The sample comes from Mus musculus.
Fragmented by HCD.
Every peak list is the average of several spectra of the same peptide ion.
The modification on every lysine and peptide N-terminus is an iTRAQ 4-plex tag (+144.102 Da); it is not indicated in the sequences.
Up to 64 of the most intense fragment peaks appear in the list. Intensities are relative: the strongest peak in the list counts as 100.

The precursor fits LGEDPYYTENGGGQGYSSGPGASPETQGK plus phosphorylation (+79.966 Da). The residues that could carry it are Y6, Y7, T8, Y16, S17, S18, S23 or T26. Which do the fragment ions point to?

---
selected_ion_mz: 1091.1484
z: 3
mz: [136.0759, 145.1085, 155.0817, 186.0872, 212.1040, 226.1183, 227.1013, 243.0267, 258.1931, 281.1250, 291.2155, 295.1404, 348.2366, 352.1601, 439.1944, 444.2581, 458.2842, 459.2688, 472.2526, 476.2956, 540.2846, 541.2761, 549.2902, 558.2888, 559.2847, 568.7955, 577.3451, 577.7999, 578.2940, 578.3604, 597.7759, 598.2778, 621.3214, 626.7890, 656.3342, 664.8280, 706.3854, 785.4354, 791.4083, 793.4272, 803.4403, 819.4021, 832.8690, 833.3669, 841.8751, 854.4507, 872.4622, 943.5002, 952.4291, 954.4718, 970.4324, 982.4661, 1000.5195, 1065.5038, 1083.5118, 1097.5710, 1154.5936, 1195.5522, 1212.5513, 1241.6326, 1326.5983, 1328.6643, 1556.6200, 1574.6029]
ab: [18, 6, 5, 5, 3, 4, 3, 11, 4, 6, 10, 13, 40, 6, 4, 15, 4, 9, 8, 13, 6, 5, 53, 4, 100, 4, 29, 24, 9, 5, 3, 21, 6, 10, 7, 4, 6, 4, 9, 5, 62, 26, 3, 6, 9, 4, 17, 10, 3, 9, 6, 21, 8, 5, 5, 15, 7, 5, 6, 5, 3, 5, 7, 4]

Fits S23, not T26: y(4) at 577.3451, y(5) at 706.3854 and y(6) at 803.4403. Ion(s) y(10)^2 at 598.2778, y(11)^2 at 626.7890 and y(7) at 970.4324: match for S23, no match for S18. y(10)^2 at 598.2778, y(11)^2 at 626.7890 and y(7) at 970.4324 can be explained by S23 but not by S17. So it is S23: LGEDPYYTENGGGQGYSSGPGAS[Phospho]PETQGK.

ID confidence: 0.99
Labelled peaks:
- y(1) +K, 291.2155
- y(2) +G, 348.2366
- y(3) +Q, 476.2956
- y(4) +T, 577.3451
- y(5) +E, 706.3854
- y(6) +P, 803.4403
- y(7) +S[Phospho], 970.4324
- y(10) +PGA, 1195.5522
- y(10)^2, 598.2778
- y(11)^2 +G, 626.7890
- b(1) +L, 258.1931
- b(3) +GE, 444.2581
- b(4) +D, 559.2847
- b(5) +P, 656.3342
- b(6) +Y, 819.4021
- b(7) +Y, 982.4661
- b(8) +T, 1083.5118
- b(9) +E, 1212.5513
- b(10) +N, 1326.5983
- y(3)-18, 458.2842
- y(3)-17, 459.2688
- y(6)-18, 785.4354
- y(7)-98, 872.4622
- y(7)-18, 952.4291
- y(8)-98, 943.5002
- y(8)-98^2, 472.2526
- y(9)-98, 1000.5195
- y(10)-98, 1097.5710
- y(10)-98^2, 549.2902
- y(11)-98, 1154.5936
- y(11)-98^2, 577.7999
- y(12)-98, 1241.6326
- y(12)-98^2, 621.3214
- y(13)-98, 1328.6643
- y(13)-98^2, 664.8280
- b(4)-18, 541.2761
- b(8)-18, 1065.5038
- a(6), 791.4083
- a(7), 954.4718
- int(GP), 155.0817
- int(GQ), 186.0872
- int(GPG), 212.1040
- int(PGA), 226.1183
- int(PE), 227.1013
- immonium Y, 136.0759
- cleaved tag, 145.1085
- y(11)-98^2 13C, 578.2940